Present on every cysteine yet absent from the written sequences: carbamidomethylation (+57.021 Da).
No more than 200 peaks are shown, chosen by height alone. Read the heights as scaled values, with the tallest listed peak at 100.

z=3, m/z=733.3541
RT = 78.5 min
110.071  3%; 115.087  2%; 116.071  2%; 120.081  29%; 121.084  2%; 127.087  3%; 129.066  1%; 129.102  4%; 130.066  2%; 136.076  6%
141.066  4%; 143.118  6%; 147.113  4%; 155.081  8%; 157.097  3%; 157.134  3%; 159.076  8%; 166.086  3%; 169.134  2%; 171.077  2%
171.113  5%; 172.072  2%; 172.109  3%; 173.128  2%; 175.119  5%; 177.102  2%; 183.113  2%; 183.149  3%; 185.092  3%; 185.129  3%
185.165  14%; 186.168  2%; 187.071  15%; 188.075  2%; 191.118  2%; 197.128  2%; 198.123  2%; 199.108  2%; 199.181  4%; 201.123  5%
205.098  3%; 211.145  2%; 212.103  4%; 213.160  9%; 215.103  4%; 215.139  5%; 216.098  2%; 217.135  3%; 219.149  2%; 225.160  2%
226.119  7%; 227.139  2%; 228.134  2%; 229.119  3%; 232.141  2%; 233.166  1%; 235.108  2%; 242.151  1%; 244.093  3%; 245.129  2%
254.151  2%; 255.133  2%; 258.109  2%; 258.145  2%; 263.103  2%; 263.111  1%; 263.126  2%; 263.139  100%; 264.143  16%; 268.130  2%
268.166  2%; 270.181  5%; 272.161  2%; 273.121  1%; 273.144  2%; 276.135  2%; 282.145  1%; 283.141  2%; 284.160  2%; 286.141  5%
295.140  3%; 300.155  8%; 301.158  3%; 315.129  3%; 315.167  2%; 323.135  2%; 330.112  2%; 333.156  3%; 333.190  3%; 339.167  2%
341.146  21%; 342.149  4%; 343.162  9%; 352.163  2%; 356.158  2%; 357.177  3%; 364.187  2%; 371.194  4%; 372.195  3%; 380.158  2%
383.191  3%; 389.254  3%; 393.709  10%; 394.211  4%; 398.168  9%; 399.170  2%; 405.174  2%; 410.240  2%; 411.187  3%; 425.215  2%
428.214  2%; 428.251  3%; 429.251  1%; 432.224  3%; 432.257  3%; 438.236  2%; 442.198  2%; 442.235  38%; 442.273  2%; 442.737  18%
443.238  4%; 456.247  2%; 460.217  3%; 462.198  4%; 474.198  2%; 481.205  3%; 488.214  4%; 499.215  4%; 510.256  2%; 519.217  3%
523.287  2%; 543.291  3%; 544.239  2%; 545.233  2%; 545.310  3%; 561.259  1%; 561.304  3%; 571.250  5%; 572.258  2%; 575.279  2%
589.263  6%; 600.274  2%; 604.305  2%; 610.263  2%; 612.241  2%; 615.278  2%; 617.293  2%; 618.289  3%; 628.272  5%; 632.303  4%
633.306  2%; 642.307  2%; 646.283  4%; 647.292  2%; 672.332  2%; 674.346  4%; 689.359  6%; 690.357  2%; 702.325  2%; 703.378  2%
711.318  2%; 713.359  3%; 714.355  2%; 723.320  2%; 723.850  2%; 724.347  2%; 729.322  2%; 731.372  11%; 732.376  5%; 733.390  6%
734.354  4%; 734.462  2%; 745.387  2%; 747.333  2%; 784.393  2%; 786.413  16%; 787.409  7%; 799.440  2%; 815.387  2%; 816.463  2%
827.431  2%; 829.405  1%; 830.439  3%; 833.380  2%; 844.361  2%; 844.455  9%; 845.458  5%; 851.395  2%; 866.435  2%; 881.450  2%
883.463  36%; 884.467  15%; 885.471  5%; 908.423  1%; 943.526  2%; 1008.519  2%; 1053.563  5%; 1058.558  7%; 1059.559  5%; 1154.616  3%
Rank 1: IVGFQEGIVDMTGPGADFTPF
Estimated confidence: confident, 99%
Also possible: none
Modifications: none | Chemical formula: C101H148N22O31S | Monoisotopic mass: 2197.0402 Da | Mass error: +0.1 ppm | Precursor neutral mass: 2197.040 Da | Order taken from the database: I1-V2, F4-Q5, M11-T12, P14-F18
Identified fragments:
263.139	y2
120.081	immonium F
341.146	internal PGAD
264.143	y2 M+1
185.165	a2
731.372	b7
844.455	b8
213.160	b2
300.155	internal EGI
226.119	internal PGA
1058.558	b10
589.263	internal PGADFT
732.376	b7 M+1
270.181	b3
845.458	b8 M+1
1059.559	b10 M+1
212.103	internal GPG
342.149	internal PGAD M+1
462.198	internal GFQE
488.214	internal PGADF
674.346	b6
301.158	internal EGI M+1
713.359	b7-H2O
545.310	b5
333.156	internal GFQ
166.086	y1
315.129	internal QEG
432.224	internal VGFQ
244.093	internal GAD
816.463	a8
364.187	y3
827.431	b8-NH3
703.378	a7
121.084	immonium F M+1
245.129	y2-H2O
428.214	internal QEGI
833.380	y8-H2O
851.395	y8
186.168	a2 M+1
943.526	b9
283.141	internal GPGA
405.174	internal FQE
282.145	internal EGI-H2O
908.423	y9

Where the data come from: Enzyme: trypsin. The instrument was Orbitrap Exploris 480, and the fragmentation method was HCD.